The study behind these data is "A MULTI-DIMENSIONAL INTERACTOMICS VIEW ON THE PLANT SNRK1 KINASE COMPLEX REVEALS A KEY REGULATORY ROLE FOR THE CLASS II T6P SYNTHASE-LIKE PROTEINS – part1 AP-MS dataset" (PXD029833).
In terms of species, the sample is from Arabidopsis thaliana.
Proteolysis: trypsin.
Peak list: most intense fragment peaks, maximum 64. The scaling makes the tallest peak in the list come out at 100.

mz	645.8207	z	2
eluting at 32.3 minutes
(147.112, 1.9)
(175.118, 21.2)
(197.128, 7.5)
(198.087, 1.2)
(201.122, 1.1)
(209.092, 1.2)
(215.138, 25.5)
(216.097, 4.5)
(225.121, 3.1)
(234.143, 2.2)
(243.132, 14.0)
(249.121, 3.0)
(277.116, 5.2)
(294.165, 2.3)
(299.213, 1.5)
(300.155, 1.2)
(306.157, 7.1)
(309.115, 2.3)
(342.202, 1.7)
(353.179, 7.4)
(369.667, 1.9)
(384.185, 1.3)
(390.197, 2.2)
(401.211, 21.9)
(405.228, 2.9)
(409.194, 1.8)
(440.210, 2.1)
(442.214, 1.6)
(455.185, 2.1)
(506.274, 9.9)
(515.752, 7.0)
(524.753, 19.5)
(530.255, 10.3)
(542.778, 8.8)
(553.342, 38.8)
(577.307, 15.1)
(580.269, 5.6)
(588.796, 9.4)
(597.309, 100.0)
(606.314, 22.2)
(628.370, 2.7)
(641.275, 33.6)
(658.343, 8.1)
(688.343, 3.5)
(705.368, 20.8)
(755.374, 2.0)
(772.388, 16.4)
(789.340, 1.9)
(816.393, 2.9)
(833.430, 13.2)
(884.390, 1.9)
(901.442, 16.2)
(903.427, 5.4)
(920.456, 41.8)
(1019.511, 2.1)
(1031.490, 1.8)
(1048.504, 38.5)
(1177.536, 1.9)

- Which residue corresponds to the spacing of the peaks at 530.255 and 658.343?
  gap=128.088; residue=lysine (K); residue mass=128.095

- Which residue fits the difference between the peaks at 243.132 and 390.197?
  The spacing of 147.065 matches phenylalanine (F), whose residue mass is 147.068.

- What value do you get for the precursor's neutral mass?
  1289.627 Da, from (m/z − 1.00728) × 2.

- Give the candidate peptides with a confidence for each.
  1. LEFENKEPER (0.99)

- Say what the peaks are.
  - 175.12: y1
- 401.21: y3
- 530.26: y4
- 658.34: y5
- 772.39: y6
- 901.44: y7
- 1048.50: y8
- 524.75: y8++
- 1177.54: y9
- 243.13: b2
- 390.20: b3
- 384.19: y3-NH3
- 755.37: y6-NH3
- 884.39: y7-NH3
- 442.21: y7-H2O++
- 1031.49: y8-NH3
- 515.75: y8-H2O++
- 580.27: y9-H2O++
- 225.12: b2-H2O
- 215.14: a2

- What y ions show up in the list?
  y1, y3, y4, y5, y6, y7, y8 and y9.